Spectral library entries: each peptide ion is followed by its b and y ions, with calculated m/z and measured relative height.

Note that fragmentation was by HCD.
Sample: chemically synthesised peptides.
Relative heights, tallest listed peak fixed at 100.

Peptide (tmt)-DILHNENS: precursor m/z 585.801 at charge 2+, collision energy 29
[
* 106.050 / 2 "y1"
* 220.093 / 7 "y2"
* 345.197 / 28 "b1"
* 349.135 / 2 "y3"
* 354.716 / 48 "b4++"
* 411.737 / 83 "b5++"
* 458.281 / 18 "b2"
* 463.178 / 7 "y4"
* 476.258 / 100 "b6++"
* 533.280 / 61 "b7++"
* 571.365 / 58 "b3"
* 600.237 / 8 "y5"
* 708.424 / 30 "b4"
* 822.467 / 5 "b5"
* 951.510 / 2 "b6"
]

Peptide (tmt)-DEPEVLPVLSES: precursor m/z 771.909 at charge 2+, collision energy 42
[
* 106.050 / 4 "y1"
* 235.092 / 2 "y2"
* 322.124 / 2 "y3"
* 345.197 / 18 "b1"
* 474.240 / 44 "b2"
* 571.292 / 7 "b3"
* 700.335 / 100 "b4"
* 799.404 / 89 "b5"
* 912.488 / 50 "b6"
* 1009.540 / 4 "b7"
* 1108.609 / 4 "b8"
]

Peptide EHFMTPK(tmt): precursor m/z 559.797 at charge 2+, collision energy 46
[
* 267.109 / 100 "b2"
* 376.276 / 64 "y1"
* 414.177 / 37 "b3"
* 473.328 / 97 "y2"
* 574.376 / 11 "y3"
* 705.417 / 5 "y4"
* 852.485 / 5 "y5"
]